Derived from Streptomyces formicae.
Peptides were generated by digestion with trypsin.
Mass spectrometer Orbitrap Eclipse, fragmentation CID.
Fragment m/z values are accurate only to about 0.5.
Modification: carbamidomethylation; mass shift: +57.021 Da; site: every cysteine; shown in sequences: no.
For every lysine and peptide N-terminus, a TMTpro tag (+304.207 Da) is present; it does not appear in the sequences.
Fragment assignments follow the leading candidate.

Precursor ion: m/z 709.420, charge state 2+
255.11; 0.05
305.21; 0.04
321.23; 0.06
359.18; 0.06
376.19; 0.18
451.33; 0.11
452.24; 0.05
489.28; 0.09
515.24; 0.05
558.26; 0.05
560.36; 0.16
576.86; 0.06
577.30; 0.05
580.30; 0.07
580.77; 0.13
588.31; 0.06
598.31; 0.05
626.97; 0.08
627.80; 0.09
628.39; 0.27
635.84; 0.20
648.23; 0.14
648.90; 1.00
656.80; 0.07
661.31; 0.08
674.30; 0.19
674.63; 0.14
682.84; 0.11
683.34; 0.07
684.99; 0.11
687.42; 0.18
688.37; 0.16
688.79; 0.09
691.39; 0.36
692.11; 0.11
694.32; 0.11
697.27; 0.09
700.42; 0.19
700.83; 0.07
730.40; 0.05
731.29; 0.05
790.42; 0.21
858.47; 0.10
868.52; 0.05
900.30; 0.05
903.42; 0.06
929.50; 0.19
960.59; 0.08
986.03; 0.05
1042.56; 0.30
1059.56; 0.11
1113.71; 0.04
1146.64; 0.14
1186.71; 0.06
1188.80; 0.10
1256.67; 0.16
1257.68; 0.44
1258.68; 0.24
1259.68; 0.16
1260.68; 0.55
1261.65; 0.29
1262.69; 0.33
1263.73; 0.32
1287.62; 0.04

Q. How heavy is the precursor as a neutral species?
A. Evaluating 2 × (m/z − 1.00728) gives 1416.825 Da.

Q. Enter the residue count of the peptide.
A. Length: 11 residues.

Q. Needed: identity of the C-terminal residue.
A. Arginine (R)

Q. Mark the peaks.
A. 359.18 is y3 +SPR; 515.24 is y5 +GV; 628.39 is y6 +L; 858.47 is y8 +TE; 929.50 is y9 +A; 1042.56 is y10 +L; 376.19 is b1 +A; 489.28 is b2 +L; 560.36 is b3 +A; 661.31 is b4 +T; 790.42 is b5 +E; 903.42 is b6 +L; 960.59 is b7 +G; 1059.56 is b8 +V; 1146.64 is b9 +S; 255.11 is y2-NH3; 700.42 is parent-H2O^2+

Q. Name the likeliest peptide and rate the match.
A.
- ALATELGVSPR 99%

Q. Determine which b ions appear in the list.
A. b1, b2, b3, b4, b5, b6, b7, b8 and b9.

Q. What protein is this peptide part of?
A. Transcriptional regulator, TetR family (KY5_5070c, A0A291QEV0), residues 46 to 56.

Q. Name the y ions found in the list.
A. y3, y5, y6, y8, y9 and y10.

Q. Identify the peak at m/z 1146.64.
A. The signal at m/z 1146.64 is annotated b9: the first 9 residues (ALATELGVS), charge 1+.